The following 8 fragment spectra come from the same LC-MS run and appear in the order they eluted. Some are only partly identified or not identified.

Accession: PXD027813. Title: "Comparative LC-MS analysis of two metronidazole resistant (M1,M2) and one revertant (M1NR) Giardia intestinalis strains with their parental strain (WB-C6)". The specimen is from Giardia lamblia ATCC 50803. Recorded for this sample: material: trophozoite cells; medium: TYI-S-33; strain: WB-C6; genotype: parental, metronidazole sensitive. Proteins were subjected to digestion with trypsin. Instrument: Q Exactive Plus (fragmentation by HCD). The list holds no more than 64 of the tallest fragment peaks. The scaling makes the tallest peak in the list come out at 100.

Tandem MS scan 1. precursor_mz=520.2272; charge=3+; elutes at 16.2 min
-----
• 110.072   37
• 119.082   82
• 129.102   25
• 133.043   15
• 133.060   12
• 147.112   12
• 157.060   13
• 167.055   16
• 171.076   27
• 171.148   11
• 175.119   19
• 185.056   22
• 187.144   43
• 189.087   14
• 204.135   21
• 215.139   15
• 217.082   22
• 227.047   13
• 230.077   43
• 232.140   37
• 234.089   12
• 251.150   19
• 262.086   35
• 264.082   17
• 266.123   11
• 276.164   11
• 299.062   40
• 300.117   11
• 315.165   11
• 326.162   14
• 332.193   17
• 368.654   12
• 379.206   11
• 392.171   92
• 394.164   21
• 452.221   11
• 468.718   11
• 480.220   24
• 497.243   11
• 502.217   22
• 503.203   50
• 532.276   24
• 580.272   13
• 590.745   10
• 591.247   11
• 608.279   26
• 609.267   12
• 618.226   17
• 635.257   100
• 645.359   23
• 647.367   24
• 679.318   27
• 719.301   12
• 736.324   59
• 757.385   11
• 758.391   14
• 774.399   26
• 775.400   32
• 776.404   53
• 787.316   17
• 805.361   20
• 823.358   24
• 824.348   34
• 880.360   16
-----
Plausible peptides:
  N(deam)NLHQAGSTDQC(cam)GR [0.70]
  NN(deam)LHQAGSTDQC(cam)GR [0.30]
These differ only in where the modification sits.
Measured neutral mass: 1557.660 Da
Annotated peaks, taking the likeliest candidate: {"y1": 175.119, "y2": 232.140, "y3": 392.171, "y5": 635.257, "y6^2": 368.654, "y8": 880.360, "b2": 230.077, "b4": 480.220, "b5": 608.279, "b6": 679.318, "y4-H2O": 502.217, "y4-NH3": 503.203, "y5-NH3": 618.226, "b5-NH3": 591.247, "b8-H2O": 805.361, "a3": 315.165, "internal ST-H2O": 171.076, "internal ST": 189.087, "internal TD": 217.082, "internal LH": 251.150, "internal HQ": 266.123, "internal LHQ": 379.206, "Imm-H": 110.072, "Imm-C(cam)": 133.043}

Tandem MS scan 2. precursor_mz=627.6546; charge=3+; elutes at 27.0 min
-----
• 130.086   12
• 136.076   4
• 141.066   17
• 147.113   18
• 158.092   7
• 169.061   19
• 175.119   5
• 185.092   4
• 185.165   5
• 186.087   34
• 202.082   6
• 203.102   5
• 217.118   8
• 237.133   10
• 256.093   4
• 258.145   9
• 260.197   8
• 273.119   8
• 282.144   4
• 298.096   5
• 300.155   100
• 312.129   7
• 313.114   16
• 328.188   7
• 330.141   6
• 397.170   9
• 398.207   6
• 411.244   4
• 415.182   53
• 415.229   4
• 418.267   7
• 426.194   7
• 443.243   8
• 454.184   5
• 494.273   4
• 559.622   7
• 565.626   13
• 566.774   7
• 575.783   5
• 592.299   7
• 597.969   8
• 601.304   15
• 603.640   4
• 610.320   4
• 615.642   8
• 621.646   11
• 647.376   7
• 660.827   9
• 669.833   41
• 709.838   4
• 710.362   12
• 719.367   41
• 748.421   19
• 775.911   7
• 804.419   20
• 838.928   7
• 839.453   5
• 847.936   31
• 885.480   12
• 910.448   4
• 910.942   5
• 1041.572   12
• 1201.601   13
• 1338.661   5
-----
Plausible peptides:
  ANSGIVHC(cam)GVHTTQGTLK picked at isotope +1 [0.99]
Elemental formula: C78H130N26O26S
Measured neutral mass: 1879.942 Da (M+1 peak)
Annotated peaks: {"y1": 147.113, "y2": 260.197, "y4": 418.267, "y6": 647.376, "y7": 748.421, "y8": 885.480, "y8^2": 443.243, "y10": 1041.572, "y11": 1201.601, "y11^2": 601.304, "y12": 1338.661, "y12^2": 669.833, "y13^2": 719.367, "y14^2": 775.911, "y15^2": 804.419, "y16^2": 847.936, "y16^3": 565.626, "y17^3": 603.640, "b2": 186.087, "b3": 273.119, "b4": 330.141, "b11^2": 566.774, "y1-NH3": 130.086, "y11-H2O^2": 592.299, "y12-H2O^2": 660.827, "y13-H2O^2": 710.362, "y16-H2O^2": 838.928, "b2-NH3": 169.061, "b3-NH3": 256.093, "b4-H2O": 312.129, "b4-NH3": 313.114, "b5-NH3": 426.194, "a2": 158.092, "precursor-NH3^3": 621.646, "internal TT-H2O": 185.092, "internal NS": 202.082, "internal TT": 203.102, "internal VH": 237.133, "internal SGI": 258.145, "internal HC(cam)": 298.096, "internal VHC(cam)G": 454.184}

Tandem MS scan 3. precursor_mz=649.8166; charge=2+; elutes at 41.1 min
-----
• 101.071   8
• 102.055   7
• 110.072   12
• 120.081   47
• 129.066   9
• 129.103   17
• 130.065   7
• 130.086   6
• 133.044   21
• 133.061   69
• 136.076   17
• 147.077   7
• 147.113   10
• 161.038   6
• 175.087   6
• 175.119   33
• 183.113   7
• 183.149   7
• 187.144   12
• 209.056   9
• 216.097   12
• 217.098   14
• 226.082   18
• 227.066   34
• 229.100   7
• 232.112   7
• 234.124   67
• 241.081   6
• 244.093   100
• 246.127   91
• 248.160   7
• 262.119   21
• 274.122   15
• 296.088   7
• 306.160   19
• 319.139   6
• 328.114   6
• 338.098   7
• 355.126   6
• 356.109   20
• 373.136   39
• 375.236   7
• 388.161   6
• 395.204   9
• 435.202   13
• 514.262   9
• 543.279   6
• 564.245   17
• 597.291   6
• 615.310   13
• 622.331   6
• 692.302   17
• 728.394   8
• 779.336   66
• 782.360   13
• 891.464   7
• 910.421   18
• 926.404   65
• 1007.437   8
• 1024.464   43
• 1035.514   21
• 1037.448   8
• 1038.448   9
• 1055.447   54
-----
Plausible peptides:
  NFGSYITHETK picked at isotope +2 [0.95]
Elemental formula: C58H85N15O19
Measured neutral mass: 1297.619 Da (M+2 peak)
Annotated peaks: {"y1": 147.113, "y2": 248.160, "y4": 514.262, "y5": 615.310, "y6": 728.394, "y7": 891.464, "y9": 1035.514, "b2": 262.119, "b3": 319.139, "y1-H2O": 129.103, "y1-NH3": 130.086, "b4-H2O": 388.161, "a2": 234.124, "Imm-E": 102.055, "Imm-H": 110.072, "Imm-F": 120.081, "Imm-Y": 136.076}

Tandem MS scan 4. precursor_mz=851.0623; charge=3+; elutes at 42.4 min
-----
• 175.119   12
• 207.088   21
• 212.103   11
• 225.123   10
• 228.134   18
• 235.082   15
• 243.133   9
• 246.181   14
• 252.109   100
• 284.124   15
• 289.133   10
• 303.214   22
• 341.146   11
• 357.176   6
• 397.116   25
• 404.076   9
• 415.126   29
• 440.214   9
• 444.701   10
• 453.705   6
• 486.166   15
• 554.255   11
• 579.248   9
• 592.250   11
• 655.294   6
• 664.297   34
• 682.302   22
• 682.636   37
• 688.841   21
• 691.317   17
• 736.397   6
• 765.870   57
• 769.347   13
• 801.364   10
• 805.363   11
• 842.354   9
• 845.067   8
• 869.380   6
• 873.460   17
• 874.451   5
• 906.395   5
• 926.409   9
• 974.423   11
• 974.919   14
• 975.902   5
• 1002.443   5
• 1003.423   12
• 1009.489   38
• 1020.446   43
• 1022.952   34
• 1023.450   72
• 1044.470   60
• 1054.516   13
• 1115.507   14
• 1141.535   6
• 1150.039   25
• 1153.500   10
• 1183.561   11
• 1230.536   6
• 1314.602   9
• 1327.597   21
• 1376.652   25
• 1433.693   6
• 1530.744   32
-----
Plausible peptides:
  HNPNEVNTNPGPGAYDHGNYGVVK picked at isotope +1 [0.90]
Elemental formula: C110H160N34O37
Measured neutral mass: 2550.165 Da (M+1 peak)
Annotated peaks: {"y2": 246.181, "y7": 736.397, "y8": 873.460, "y13": 1376.652, "y13^2": 688.841, "y14": 1433.693, "y15": 1530.744, "y15^2": 765.870, "y22^2": 1150.039, "b2": 252.109, "b5": 592.250, "b6": 691.317, "b7": 805.363, "b8": 906.395, "b8^2": 453.705, "b9": 1020.446, "y22-NH3^2": 1141.535, "b2-NH3": 235.082, "b8-H2O^2": 444.701, "b9-H2O": 1002.443, "b9-NH3": 1003.423, "b11-NH3^2": 579.248, "precursor-NH3^3": 845.067, "internal GPG": 212.103, "internal PNE": 341.146, "internal PNEV": 440.214, "internal PNEVN": 554.255}

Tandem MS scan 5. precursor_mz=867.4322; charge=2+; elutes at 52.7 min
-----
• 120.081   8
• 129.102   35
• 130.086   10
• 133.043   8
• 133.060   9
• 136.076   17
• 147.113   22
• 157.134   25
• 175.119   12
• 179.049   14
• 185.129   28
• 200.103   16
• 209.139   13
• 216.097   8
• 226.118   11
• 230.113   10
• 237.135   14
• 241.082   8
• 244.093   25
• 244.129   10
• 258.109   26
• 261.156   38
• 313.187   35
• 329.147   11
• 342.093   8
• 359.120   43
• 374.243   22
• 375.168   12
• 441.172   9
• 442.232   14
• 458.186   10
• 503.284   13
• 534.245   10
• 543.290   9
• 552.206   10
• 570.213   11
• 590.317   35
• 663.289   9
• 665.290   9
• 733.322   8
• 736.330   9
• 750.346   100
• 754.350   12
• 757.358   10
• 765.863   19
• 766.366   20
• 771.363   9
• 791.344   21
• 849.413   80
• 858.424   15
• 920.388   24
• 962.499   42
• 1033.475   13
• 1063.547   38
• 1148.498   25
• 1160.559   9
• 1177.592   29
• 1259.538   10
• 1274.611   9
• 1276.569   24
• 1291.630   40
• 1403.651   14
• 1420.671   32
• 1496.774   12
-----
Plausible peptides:
  LAQENNTLVC(cam)SELNK picked at isotope +1 [0.99]
Elemental formula: C71H121N21O27S
Measured neutral mass: 1732.850 Da (M+1 peak)
Annotated peaks: {"y1": 147.113, "y2": 261.156, "y3": 374.243, "y4": 503.284, "y5": 590.317, "y6": 750.346, "y7": 849.413, "y8": 962.499, "y9": 1063.547, "y10": 1177.592, "y11": 1291.630, "y12": 1420.671, "b2": 185.129, "b3": 313.187, "b4": 442.232, "b7": 771.363, "y1-H2O": 129.102, "y1-NH3": 130.086, "y2-NH3": 244.129, "y6-NH3": 733.322, "y10-NH3": 1160.559, "y11-NH3": 1274.611, "y12-NH3": 1403.651, "y13-H2O^2": 765.863, "a2": 157.134, "precursor-NH3^2": 858.424, "internal AQ": 200.103, "internal NT": 216.097, "internal QE-CO": 230.113, "internal EN": 244.093, "internal QE": 258.109, "internal AQE": 329.147, "Imm-C(cam)": 133.043, "y13-H2O^2 iso1": 766.366}

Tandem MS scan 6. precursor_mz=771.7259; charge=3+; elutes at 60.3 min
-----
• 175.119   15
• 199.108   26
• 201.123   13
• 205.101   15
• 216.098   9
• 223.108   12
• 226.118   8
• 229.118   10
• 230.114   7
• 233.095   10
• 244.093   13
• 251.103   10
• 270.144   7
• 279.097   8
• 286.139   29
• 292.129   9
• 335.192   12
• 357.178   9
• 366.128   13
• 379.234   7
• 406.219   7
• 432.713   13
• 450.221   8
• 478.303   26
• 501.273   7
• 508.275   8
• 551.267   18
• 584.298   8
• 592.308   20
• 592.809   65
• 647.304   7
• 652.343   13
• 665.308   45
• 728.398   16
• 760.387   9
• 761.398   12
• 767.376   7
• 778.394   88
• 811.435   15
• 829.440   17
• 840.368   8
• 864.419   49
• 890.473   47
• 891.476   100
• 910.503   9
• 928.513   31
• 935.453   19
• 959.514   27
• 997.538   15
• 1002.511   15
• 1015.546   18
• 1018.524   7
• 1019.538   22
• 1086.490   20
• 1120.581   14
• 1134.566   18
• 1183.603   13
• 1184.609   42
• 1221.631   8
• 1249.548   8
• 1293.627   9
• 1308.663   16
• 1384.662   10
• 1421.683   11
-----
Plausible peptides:
  KVAEQTATVSYDQILNTDTSK picked at isotope +1 [0.99]
Elemental formula: C98H162N26O38
Measured neutral mass: 2312.156 Da (M+1 peak)
Annotated peaks: {"y3": 335.192, "y4": 450.221, "y5": 551.267, "y6": 665.308, "y7": 778.394, "y8": 891.476, "y9": 1019.538, "y10": 1134.566, "y12": 1384.662, "b7": 728.398, "b8": 829.440, "b9": 928.513, "b10": 1015.546, "b10^2": 508.275, "b12": 1293.627, "b13": 1421.683, "y6-H2O": 647.304, "y7-H2O": 760.387, "y9-NH3": 1002.511, "y9-H2O^2": 501.273, "b5-NH3^2": 270.144, "b8-H2O": 811.435, "b8-H2O^2": 406.219, "b9-H2O": 910.503, "b10-H2O": 997.538, "internal TV": 201.123, "internal NT": 216.098, "internal SY-CO": 223.108, "internal QT": 230.114, "internal DQ": 244.093, "internal SY": 251.103, "internal YD": 279.097, "internal DQI": 357.178, "internal SYD": 366.128, "y7-H2O iso1": 761.398}

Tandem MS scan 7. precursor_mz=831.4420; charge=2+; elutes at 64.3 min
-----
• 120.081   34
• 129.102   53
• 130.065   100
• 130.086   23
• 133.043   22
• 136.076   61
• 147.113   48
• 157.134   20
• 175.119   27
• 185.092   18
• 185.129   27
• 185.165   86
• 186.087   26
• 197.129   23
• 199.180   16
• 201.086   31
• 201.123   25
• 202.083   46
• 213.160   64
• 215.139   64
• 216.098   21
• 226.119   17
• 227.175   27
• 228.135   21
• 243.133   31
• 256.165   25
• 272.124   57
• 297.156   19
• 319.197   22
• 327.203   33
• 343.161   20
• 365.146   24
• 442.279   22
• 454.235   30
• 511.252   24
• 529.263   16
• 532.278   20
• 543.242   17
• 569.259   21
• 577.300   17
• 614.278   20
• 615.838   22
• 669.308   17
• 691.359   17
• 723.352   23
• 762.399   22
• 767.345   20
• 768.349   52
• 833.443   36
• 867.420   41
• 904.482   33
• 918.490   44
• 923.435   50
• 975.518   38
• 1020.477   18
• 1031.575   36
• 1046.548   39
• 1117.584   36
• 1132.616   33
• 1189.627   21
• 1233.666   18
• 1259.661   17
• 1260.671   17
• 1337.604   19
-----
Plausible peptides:
  EIANTTLTQELQATK picked at isotope +1 [0.99]
Elemental formula: C70H121N19O27
Measured neutral mass: 1660.869 Da (M+1 peak)
Annotated peaks: {"y1": 147.113, "y3": 319.197, "y8": 918.490, "y9": 1031.575, "y10": 1132.616, "y11": 1233.666, "b2": 243.133, "b5": 529.263, "y1-H2O": 129.102, "y1-NH3": 130.086, "b5-H2O": 511.252, "a2": 215.139}

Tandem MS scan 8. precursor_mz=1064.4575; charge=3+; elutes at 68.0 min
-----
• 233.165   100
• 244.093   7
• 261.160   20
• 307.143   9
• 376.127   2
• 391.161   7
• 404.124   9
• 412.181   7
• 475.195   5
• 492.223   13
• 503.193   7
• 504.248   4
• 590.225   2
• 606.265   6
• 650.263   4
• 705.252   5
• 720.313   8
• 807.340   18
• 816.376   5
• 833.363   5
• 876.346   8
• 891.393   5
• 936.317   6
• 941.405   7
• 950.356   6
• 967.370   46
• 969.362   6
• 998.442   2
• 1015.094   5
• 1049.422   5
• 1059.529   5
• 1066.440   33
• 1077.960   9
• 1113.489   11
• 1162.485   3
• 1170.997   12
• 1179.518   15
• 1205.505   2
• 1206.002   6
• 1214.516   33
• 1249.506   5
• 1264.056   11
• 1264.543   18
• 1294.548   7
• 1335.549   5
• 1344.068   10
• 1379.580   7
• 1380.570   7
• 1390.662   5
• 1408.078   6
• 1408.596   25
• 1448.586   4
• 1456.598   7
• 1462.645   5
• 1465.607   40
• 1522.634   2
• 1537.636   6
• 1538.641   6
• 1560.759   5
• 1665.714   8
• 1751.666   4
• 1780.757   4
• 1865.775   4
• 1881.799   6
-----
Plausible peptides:
  FIN(deam)GAC(cam)VSDAC(cam)ITDKENDIVC(cam)SNNGQC(cam)K picked at isotope +1 [0.90]
Elemental formula: C127H204N38O50S4
Measured neutral mass: 3190.351 Da (M+1 peak)
Annotated peaks: {"y2": 307.143, "y4": 492.223, "y5": 606.265, "y6": 720.313, "y7": 807.340, "y8": 967.370, "y9": 1066.440, "y10": 1179.518, "y11": 1294.548, "y12": 1408.596, "y13": 1537.636, "y14": 1665.714, "y14^2": 833.363, "y15": 1780.757, "y16": 1881.799, "y16^2": 941.405, "y18^2": 1077.960, "y19^2": 1113.489, "y20^2": 1170.997, "y21^2": 1214.516, "y22^2": 1264.056, "y23^2": 1344.068, "y24^2": 1379.580, "y25^2": 1408.078, "y26^2": 1465.607, "y27^3": 1015.094, "b2": 261.160, "b5": 504.248, "b27^2": 1522.634, "y4-NH3": 475.195, "y8-NH3": 950.356, "y9-NH3": 1049.422, "y10-NH3": 1162.485, "y21-H2O^2": 1205.505, "y21-NH3^2": 1206.002, "y23-NH3^2": 1335.549, "y26-H2O^2": 1456.598, "a2": 233.165, "internal EN": 244.093, "internal N(deam)GAC(cam)": 404.124, "y13 iso1": 1538.641}